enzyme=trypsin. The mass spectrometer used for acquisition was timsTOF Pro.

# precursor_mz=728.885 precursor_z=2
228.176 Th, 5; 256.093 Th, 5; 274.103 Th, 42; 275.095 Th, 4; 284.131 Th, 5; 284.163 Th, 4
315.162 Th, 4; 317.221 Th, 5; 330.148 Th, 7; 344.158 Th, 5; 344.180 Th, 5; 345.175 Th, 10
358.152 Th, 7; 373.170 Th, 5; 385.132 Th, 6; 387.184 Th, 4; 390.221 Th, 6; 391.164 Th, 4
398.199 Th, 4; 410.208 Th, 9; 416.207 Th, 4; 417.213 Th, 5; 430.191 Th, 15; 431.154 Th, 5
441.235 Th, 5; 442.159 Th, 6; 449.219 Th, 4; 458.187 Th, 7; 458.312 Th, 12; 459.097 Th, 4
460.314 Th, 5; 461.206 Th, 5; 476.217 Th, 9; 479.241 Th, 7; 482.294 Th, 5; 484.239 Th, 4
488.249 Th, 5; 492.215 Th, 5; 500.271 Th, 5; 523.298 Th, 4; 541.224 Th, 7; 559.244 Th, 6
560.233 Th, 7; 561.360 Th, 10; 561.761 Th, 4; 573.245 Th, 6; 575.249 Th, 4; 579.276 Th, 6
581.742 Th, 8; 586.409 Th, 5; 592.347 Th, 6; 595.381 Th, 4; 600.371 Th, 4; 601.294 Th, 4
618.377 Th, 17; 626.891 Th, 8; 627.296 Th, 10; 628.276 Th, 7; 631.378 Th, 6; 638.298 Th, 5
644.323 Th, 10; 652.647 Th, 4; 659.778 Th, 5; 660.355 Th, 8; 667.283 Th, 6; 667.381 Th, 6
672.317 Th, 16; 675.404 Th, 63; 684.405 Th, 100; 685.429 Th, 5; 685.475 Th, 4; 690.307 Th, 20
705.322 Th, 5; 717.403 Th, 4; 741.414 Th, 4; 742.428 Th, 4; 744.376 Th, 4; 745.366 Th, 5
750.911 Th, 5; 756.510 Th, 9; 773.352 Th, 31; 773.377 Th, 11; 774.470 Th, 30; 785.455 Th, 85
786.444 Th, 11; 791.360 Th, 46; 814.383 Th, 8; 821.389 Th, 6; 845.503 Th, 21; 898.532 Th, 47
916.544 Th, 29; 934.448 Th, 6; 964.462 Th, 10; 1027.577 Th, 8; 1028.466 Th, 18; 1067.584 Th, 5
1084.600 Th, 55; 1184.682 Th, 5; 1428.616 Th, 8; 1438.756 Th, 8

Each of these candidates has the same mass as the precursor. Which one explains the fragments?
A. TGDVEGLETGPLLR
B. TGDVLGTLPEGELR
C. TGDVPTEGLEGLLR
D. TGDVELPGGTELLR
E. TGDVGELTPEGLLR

E
Matches among the b and y ions: 8 for A, 5 for B, 5 for C, 5 for D and 13 for E.

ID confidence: 99%
Fragment assignments:
- 256.093: b3-H2O+
- 274.103: b3+
- 344.180: internal ELT
- 345.175: a4+
- 373.170: b4+
- 430.191: b5+
- 441.235: internal ELTP
- 458.312: y4+
- 541.224: b6-H2O+
- 559.244: b6+
- 592.347: y11++
- 644.323: a7+
- 667.381: y6-NH3+
- 672.317: b7+
- 684.405: y6+
- 773.377: b8+
- 785.455: y7+
- 898.532: y8+
- 1027.577: y9+
- 1067.584: y10-NH3+
- 1084.600: y10+